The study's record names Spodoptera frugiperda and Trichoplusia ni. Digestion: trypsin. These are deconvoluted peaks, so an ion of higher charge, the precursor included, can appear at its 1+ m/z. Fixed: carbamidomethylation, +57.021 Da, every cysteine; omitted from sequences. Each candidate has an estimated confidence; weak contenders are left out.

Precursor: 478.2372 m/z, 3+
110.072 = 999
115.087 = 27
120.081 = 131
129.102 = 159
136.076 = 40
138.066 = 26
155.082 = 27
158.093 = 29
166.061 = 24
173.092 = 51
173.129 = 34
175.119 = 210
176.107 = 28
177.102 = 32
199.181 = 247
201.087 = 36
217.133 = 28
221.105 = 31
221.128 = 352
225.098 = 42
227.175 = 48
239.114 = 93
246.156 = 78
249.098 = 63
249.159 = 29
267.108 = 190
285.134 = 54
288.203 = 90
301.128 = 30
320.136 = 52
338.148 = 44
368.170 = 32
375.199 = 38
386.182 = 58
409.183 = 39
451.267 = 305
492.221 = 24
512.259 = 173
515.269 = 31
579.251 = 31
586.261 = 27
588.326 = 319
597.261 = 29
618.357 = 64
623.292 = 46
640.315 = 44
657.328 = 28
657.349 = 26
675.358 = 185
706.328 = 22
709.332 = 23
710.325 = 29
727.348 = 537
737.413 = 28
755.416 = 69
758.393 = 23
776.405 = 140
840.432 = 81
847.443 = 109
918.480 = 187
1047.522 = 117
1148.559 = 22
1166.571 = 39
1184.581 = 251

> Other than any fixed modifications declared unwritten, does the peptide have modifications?
No reportable modification.

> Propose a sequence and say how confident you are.
1) TFHEAATSHYIR	99%

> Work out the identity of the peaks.
110.072 -> H immonium | 221.128 -> a(2) | 588.326 -> y(4) | 451.267 -> y(3) | 1184.581 -> y(10) | 175.119 -> y(1) | 267.108 -> int(HE) | 918.480 -> y(8) | 675.358 -> y(5) | 776.405 -> y(6) | 120.081 -> F immonium | 1047.522 -> y(9) | 847.443 -> y(7) | 239.114 -> int(HE-CO) | 288.203 -> y(2) | 249.098 -> int(HE-H2O) | 386.182 -> b(3) | 285.134 -> int(FH) | 320.136 -> int(HEA-H2O) | 173.092 -> int(AT) | 338.148 -> int(HEA) | 225.098 -> int(SH) | 136.076 -> Y immonium | 1166.571 -> y(10)-H2O | 409.183 -> int(HEAA) | 201.087 -> int(EA) | 368.170 -> b(3)-H2O | 301.128 -> int(HY) | 158.093 -> y(1)-NH3 | 657.328 -> y(11)-H2O²⁺ | 586.261 -> b(5) | 155.082 -> int(AT-H2O) | 657.349 -> y(5)-H2O | 758.393 -> y(6)-H2O